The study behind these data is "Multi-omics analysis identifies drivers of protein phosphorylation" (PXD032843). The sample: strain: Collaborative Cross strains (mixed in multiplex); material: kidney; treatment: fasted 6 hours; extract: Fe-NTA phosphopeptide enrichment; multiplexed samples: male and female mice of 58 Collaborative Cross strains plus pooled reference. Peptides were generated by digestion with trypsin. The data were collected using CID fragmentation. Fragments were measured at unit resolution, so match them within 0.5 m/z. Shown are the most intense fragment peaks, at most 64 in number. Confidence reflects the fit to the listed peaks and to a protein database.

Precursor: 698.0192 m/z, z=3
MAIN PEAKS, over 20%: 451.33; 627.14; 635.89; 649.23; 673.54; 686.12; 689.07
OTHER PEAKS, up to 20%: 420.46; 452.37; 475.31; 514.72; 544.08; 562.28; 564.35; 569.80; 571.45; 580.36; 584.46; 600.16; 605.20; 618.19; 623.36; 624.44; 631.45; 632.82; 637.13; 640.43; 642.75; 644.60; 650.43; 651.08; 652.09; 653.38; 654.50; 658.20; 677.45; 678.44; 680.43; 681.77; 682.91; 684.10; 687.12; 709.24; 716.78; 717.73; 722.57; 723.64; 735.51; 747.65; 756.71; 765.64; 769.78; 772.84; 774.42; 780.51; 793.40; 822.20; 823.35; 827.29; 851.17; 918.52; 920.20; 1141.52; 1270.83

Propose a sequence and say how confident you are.
1. [TMTpro]-GGQS[Phospho]NEALELEEK[TMTpro], 99%

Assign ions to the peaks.
- 451.33: y1
- 452.37: y1 13C
- 514.72: b7 2+
- 571.45: b8 2+
- 580.36: y2
- 632.82: y8 2+
- 635.89: b9 2+
- 709.24: y3
- 747.65: b11-H2O 2+
- 822.20: y4
- 1141.52: b8

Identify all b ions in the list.
b7, b8 and b9.

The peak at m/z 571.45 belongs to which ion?
The signal at m/z 571.45 corresponds to b8 2+, namely the first 8 residues (GGQSNEAL), charge 2+.